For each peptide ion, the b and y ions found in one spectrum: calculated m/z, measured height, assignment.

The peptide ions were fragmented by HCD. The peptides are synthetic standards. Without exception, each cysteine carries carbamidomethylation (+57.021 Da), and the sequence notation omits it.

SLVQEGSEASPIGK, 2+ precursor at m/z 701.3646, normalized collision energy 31
- productMz: 147.113 | intensity: 11 | annotation: y1
- productMz: 201.123 | intensity: 54 | annotation: b2
- productMz: 204.134 | intensity: 17 | annotation: y2
- productMz: 300.192 | intensity: 12 | annotation: b3
- productMz: 317.218 | intensity: 6 | annotation: y3
- productMz: 414.271 | intensity: 37 | annotation: y4
- productMz: 428.250 | intensity: 4 | annotation: b4
- productMz: 501.303 | intensity: 12 | annotation: y5
- productMz: 551.772 | intensity: 6 | annotation: y11++
- productMz: 557.293 | intensity: 4 | annotation: b5
- productMz: 572.340 | intensity: 10 | annotation: y6
- productMz: 601.307 | intensity: 5 | annotation: y12++
- productMz: 701.383 | intensity: 100 | annotation: y7
- productMz: 788.415 | intensity: 8 | annotation: y8
- productMz: 845.436 | intensity: 39 | annotation: y9
- productMz: 974.479 | intensity: 36 | annotation: y10
- productMz: 1085.511 | intensity: 15 | annotation: b11
- productMz: 1102.537 | intensity: 17 | annotation: y11
- productMz: 1201.606 | intensity: 7 | annotation: y12

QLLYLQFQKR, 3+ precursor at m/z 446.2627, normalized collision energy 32
- productMz: 152.111 | intensity: 2 | annotation: y2++
- productMz: 175.119 | intensity: 31 | annotation: y1
- productMz: 216.140 | intensity: 2 | annotation: y3++
- productMz: 242.150 | intensity: 18 | annotation: b2
- productMz: 289.674 | intensity: 7 | annotation: y4++
- productMz: 303.214 | intensity: 16 | annotation: y2
- productMz: 353.703 | intensity: 17 | annotation: y5++
- productMz: 355.234 | intensity: 3 | annotation: b3
- productMz: 410.245 | intensity: 54 | annotation: y6++
- productMz: 431.272 | intensity: 34 | annotation: y3
- productMz: 491.777 | intensity: 60 | annotation: y7++
- productMz: 518.297 | intensity: 2 | annotation: b4
- productMz: 548.319 | intensity: 26 | annotation: y8++
- productMz: 578.341 | intensity: 100 | annotation: y4
- productMz: 581.835 | intensity: 1 | annotation: b9++
- productMz: 604.861 | intensity: 2 | annotation: y9++
- productMz: 706.399 | intensity: 74 | annotation: y5
- productMz: 819.484 | intensity: 34 | annotation: y6
- productMz: 982.547 | intensity: 10 | annotation: y7
- productMz: 1095.631 | intensity: 1 | annotation: y8

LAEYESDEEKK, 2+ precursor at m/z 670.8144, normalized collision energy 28
- productMz: 147.113 | intensity: 29 | annotation: y1
- productMz: 185.128 | intensity: 92 | annotation: b2
- productMz: 275.208 | intensity: 22 | annotation: y2
- productMz: 314.171 | intensity: 41 | annotation: b3
- productMz: 514.233 | intensity: 28 | annotation: y8++
- productMz: 578.754 | intensity: 100 | annotation: y9++
- productMz: 614.272 | intensity: 76 | annotation: y10++
- productMz: 735.352 | intensity: 47 | annotation: y6
- productMz: 864.395 | intensity: 71 | annotation: y7
- productMz: 1027.458 | intensity: 95 | annotation: y8
- productMz: 1156.500 | intensity: 80 | annotation: y9
- productMz: 1227.538 | intensity: 37 | annotation: y10

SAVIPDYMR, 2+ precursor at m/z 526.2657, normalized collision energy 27
- productMz: 159.076 | intensity: 10 | annotation: b2
- productMz: 175.119 | intensity: 2 | annotation: y1
- productMz: 258.145 | intensity: 54 | annotation: b3
- productMz: 341.155 | intensity: 15 | annotation: y5++
- productMz: 371.229 | intensity: 6 | annotation: b4
- productMz: 397.697 | intensity: 5 | annotation: y6++
- productMz: 469.223 | intensity: 7 | annotation: y3
- productMz: 584.250 | intensity: 2 | annotation: y4
- productMz: 681.302 | intensity: 100 | annotation: y5
- productMz: 794.387 | intensity: 19 | annotation: y6
- productMz: 893.455 | intensity: 8 | annotation: y7

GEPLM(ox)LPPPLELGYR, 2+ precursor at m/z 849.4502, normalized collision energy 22
- productMz: 175.119 | intensity: 1 | annotation: y1
- productMz: 187.071 | intensity: 1 | annotation: b2
- productMz: 284.124 | intensity: 2 | annotation: b3
- productMz: 338.182 | intensity: 1 | annotation: y2
- productMz: 395.204 | intensity: 1 | annotation: y3
- productMz: 397.208 | intensity: 2 | annotation: b4
- productMz: 508.288 | intensity: 1 | annotation: y4
- productMz: 521.290 | intensity: 3 | annotation: y9++
- productMz: 544.244 | intensity: 11 | annotation: b5
- productMz: 577.832 | intensity: 1 | annotation: y10++
- productMz: 637.330 | intensity: 1 | annotation: y5
- productMz: 651.350 | intensity: 3 | annotation: y11++
- productMz: 657.328 | intensity: 57 | annotation: b6
- productMz: 707.892 | intensity: 1 | annotation: y12++
- productMz: 754.380 | intensity: 4 | annotation: b7
- productMz: 756.418 | intensity: 100 | annotation: y13++
- productMz: 820.939 | intensity: 1 | annotation: y14++
- productMz: 847.467 | intensity: 1 | annotation: y7
- productMz: 851.433 | intensity: 1 | annotation: b8
- productMz: 944.520 | intensity: 6 | annotation: y8
- productMz: 1041.573 | intensity: 95 | annotation: y9
- productMz: 1061.570 | intensity: 1 | annotation: b10
- productMz: 1154.657 | intensity: 12 | annotation: y10
- productMz: 1190.613 | intensity: 1 | annotation: b11
- productMz: 1301.692 | intensity: 5 | annotation: y11
- productMz: 1303.697 | intensity: 1 | annotation: b12
- productMz: 1360.718 | intensity: 1 | annotation: b13
- productMz: 1414.776 | intensity: 1 | annotation: y12
- productMz: 1511.829 | intensity: 1 | annotation: y13
- productMz: 1523.781 | intensity: 1 | annotation: b14